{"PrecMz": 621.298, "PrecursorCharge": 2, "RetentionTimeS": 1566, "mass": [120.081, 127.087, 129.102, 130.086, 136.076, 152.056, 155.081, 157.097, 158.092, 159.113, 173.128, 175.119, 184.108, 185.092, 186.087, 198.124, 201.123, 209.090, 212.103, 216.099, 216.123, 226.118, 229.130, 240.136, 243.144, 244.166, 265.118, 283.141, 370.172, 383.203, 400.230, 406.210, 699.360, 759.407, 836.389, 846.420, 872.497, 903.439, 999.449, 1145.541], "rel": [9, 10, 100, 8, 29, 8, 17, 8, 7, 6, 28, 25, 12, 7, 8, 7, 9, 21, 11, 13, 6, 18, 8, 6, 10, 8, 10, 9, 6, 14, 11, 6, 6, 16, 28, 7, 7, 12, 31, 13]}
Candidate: NKYSEGYPGAR
Estimated confidence: 85%
Lower-ranked matches: none
Monoisotopic mass: 1240.5836 Da; Matched intensity: 33%; Bonds covered: 4 of 10; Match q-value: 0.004
Ion assignments: 136.08 = imm(Y), 158.09 = y1-17, 175.12 = y1, 226.12 = b2-17, 229.13 = y2-17, 243.14 = b2, 383.20 = y4-17, 400.23 = y4, 406.21 = b3, 836.39 = y8, 999.45 = y9

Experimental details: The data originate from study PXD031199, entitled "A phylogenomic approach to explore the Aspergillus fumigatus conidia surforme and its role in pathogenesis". Peptides were produced with trypsin as the protease. Data were collected on Q Exactive HF.